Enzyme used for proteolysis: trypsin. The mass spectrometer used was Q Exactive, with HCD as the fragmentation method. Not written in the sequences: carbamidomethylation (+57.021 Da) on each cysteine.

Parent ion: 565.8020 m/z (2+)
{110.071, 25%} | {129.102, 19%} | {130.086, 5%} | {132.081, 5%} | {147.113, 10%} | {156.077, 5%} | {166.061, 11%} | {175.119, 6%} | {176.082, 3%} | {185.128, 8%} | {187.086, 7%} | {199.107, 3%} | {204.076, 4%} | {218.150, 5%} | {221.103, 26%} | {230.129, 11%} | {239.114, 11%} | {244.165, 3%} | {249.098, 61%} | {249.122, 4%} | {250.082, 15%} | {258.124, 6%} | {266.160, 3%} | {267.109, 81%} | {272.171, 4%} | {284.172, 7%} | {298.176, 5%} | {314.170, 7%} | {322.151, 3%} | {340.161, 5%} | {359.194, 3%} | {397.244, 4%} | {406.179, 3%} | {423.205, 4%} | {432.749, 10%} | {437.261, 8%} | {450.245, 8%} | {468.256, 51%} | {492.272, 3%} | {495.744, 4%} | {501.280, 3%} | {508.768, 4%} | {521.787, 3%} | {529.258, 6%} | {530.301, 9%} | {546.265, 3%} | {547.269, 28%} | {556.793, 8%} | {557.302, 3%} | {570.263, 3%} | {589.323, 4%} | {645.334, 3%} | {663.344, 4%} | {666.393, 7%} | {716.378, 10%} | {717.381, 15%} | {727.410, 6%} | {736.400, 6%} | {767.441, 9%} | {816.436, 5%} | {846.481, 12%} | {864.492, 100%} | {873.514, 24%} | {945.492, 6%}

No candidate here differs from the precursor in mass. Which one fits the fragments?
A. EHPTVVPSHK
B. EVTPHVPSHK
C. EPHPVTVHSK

EHPTVVPSHK, choice A.

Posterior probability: 0.99
Matched peaks: {"110.07": "immonium H", "129.10": "y1-H2O", "130.09": "y1-NH3", "147.11": "y1", "199.11": "PT internal", "239.11": "a2", "249.10": "b2-H2O", "266.16": "y2-H2O", "267.11": "b2", "284.17": "y2", "298.18": "PTV internal", "322.15": "PSH internal", "397.24": "PTVV internal", "432.75": "y8²⁺", "450.25": "y4-H2O", "468.26": "y4", "492.27": "y9-H2O²⁺", "501.28": "y9²⁺", "546.27": "b5-H2O", "556.79": "prec-H2O²⁺", "645.33": "b6-H2O", "663.34": "b6", "666.39": "y6", "767.44": "y7", "846.48": "y8-H2O", "864.49": "y8"}